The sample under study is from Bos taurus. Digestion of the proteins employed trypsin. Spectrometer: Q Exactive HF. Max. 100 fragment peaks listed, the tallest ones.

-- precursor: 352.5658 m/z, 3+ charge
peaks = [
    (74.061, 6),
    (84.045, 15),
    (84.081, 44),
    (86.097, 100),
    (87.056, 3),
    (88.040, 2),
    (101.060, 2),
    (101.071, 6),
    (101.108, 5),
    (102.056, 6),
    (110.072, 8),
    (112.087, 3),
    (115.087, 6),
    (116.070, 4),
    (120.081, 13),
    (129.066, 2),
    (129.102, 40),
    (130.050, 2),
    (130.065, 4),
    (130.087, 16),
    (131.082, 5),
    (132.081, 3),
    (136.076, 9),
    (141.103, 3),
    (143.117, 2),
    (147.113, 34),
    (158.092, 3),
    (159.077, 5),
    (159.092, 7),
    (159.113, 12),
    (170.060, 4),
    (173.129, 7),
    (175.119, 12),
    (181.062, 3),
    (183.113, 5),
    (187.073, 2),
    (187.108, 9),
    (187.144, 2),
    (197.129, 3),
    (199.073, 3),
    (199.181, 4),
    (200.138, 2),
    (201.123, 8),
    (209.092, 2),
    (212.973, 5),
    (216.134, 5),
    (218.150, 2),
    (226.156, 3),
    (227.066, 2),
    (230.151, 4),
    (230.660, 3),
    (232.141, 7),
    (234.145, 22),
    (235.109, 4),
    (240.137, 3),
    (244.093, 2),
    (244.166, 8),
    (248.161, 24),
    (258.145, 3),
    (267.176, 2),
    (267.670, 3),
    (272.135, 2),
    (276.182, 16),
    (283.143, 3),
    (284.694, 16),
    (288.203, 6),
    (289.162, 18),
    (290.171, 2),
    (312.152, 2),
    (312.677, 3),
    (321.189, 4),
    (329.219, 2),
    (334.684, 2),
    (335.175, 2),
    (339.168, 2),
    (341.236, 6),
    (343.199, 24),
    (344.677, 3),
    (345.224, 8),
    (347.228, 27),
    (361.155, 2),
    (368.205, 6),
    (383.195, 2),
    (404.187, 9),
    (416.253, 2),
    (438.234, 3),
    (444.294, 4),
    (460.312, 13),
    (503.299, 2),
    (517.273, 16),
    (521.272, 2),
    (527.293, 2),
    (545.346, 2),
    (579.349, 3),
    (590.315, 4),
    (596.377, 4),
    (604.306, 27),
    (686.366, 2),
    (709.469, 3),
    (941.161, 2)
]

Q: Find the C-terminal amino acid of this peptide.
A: Lysine, written K.

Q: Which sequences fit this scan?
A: KKEPLIISK
Match confidence: 90%
Next best: KKEPLILSK 5%
I/L variants: identical fragment masses.

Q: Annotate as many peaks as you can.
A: Imm-L/I 86.097 | Imm-K-17 84.081 | b2^2 129.102 | y1 147.113 | y3 347.228 | y2 234.145 | y1-17 130.087 | Imm-E-18 84.045 | y4 460.312 | Imm-E 102.056 | y1^2 74.061 | a1 101.108 | y2-18 216.134 | b5 596.377 | y4^2 230.660 | b5-17 579.349 | b6 709.469 | y3-18 329.219

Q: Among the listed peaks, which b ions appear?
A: b2, b5 and b6.

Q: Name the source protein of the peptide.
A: Cadherin-6 (CDH6, Q3SWX5), residues 641 to 649; the same sequence is also encoded elsewhere (other genes: 2).

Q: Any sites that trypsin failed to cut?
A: Missed cleavages: 2; C-terminal to K1 and K2.

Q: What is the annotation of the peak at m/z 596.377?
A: The signal at m/z 596.377 corresponds to b5, namely the first 5 residues (KKEPL), charge 1+.